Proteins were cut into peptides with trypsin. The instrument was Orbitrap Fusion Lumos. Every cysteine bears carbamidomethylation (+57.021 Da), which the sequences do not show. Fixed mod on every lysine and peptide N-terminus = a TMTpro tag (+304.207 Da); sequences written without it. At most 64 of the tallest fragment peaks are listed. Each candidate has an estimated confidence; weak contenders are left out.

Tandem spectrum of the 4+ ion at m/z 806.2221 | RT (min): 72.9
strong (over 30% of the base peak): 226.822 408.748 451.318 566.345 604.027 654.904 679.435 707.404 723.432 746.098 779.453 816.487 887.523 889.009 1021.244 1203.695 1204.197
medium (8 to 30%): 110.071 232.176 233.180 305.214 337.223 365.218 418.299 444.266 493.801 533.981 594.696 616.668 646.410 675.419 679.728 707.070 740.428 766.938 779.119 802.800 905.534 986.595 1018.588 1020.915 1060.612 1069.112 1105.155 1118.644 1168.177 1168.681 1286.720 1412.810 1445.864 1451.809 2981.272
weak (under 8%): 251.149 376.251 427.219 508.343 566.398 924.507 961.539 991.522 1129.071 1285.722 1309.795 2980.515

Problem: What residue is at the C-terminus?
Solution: K, that is, lysine.

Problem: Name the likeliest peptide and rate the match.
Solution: LIDKTEHPGPLPETVVAHLDK, confident

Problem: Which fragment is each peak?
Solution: y1 451.318; y2 566.345; y3 679.435; y4 816.487; y4^2+ 408.748; y5 887.523; y5^2+ 444.266; y6 986.595; y6^2+ 493.801; y10 1412.810; y14^2+ 889.009; b1 418.299; b3 646.410; b6^2+ 654.904; b7 1445.864; b7^2+ 723.432; b9^3+ 533.981; b11^2+ 905.534; b11^3+ 604.027; b13^2+ 1018.588; b14^2+ 1069.112; b15^2+ 1118.644; b15^3+ 746.098; b16^2+ 1168.177; b16^3+ 779.119; b17^2+ 1203.695; b17^3+ 802.800; internal HL 251.149; internal PGPL 365.218; internal PETV 427.219; Imm-H 110.071; intact tag 305.214; b16^3+ iso1 779.453; b16^2+ iso1 1168.681; b17^2+ iso1 1204.197